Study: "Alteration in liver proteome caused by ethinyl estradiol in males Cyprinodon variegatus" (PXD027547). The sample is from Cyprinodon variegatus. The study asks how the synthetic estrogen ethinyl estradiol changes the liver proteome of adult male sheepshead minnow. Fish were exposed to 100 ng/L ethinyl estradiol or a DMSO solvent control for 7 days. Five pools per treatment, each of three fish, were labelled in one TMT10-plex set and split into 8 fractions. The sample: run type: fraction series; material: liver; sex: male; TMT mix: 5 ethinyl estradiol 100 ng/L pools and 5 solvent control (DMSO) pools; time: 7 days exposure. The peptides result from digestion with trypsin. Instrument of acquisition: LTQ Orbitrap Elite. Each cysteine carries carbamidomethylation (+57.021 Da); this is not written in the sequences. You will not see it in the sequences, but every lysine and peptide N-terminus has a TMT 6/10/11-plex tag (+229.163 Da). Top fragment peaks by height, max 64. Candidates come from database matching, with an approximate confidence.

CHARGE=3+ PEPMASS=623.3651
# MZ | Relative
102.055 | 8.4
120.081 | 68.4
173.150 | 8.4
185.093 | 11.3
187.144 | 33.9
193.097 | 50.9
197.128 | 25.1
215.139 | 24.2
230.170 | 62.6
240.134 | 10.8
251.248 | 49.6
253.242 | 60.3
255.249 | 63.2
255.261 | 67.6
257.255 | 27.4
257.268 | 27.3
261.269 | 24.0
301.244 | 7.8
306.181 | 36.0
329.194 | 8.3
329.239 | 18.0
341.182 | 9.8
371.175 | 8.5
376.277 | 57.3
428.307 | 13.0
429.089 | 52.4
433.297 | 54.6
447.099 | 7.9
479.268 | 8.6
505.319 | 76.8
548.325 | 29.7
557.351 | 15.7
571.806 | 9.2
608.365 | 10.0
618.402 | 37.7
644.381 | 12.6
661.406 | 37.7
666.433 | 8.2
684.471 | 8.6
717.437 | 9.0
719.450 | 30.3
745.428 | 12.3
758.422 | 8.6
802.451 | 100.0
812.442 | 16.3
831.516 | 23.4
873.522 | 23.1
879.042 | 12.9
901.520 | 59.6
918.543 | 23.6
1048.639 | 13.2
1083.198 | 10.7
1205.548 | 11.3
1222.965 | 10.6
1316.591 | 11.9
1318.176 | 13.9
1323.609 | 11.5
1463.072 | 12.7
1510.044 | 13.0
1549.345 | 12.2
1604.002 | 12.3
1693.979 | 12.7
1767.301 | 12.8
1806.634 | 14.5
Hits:
  VVESTGVFTTIEK (99%)
Mods: only the fixed ones
Molecular formula: C79[13C]8H144N16[15N]2O26
Theoretical neutral mass: 1867.0708 Da
Precursor mass error: +1.4 ppm
Matched intensity: 37%
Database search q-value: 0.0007
Observed mass: 1867.073 Da
Termini: one end was not made by the enzyme
Fragment ions:
  102.055 immonium E
  120.081 immonium F
  230.170 tag ion
  301.244 a1
  329.239 b1
  376.277 y1
  428.307 b2
  505.319 y2
  557.351 b3
  618.402 y3
  644.381 b4
  717.437 a5
  719.450 y4
  745.428 b5
  802.451 b6
  873.522 a7
  901.520 b7